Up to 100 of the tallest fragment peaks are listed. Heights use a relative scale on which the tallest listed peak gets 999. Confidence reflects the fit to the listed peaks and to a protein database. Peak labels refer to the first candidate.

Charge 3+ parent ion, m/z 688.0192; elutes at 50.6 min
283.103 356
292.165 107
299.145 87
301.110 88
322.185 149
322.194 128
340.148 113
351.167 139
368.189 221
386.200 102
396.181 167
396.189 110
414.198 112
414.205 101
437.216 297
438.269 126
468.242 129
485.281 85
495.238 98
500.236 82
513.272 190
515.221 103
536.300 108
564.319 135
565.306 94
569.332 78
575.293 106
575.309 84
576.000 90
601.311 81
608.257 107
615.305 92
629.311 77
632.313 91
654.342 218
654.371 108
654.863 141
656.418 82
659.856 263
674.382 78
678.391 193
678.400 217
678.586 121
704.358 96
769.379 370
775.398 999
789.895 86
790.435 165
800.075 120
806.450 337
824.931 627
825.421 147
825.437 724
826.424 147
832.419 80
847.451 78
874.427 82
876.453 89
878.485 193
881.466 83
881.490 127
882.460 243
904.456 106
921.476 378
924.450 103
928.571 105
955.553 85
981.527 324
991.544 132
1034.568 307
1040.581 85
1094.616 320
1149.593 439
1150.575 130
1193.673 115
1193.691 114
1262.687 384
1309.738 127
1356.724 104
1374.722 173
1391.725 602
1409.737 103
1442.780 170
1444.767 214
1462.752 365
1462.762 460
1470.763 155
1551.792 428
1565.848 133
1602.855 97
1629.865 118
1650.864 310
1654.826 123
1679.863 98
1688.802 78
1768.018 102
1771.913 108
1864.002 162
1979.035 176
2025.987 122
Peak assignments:
283.103 b3-H2O
301.110 b3
322.185 y2
386.200 a4
396.189 b4-H2O
414.198 b4
437.216 y3
513.272 b5
565.306 y4
575.293 y9²⁺
678.391 y5
775.398 y13²⁺
806.450 y6
824.931 y14²⁺
825.437 y14²⁺ 13C
881.466 y15²⁺
904.456 y7-NH3
921.476 y7
1034.568 y8
1149.593 y9
1262.687 y10
1391.725 y11
1444.767 y12-H2O
1462.752 y12
Best match: EGNIVSAELDIDQLKDFR [near certain, 99%]
Mods: none; Calculated monoisotopic mass: 2061.0378 Da; Mass error: -1.0 ppm; Share of listed intensity explained: 41%; Cleavages seen: 14 of 17; Precursor neutral mass: 2061.036 Da; Order not fixed by the main ion series: E1-N3, F17-R18

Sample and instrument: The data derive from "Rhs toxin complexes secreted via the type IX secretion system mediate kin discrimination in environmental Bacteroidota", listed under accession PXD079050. Organism(s): Chryseobacterium nematophagum. The sample: material: culture supernatant (secreted proteins); time: overnight culture; extract: TCA precipitation. Proteolytic enzyme: trypsin. Spectra were acquired on timsTOF HT.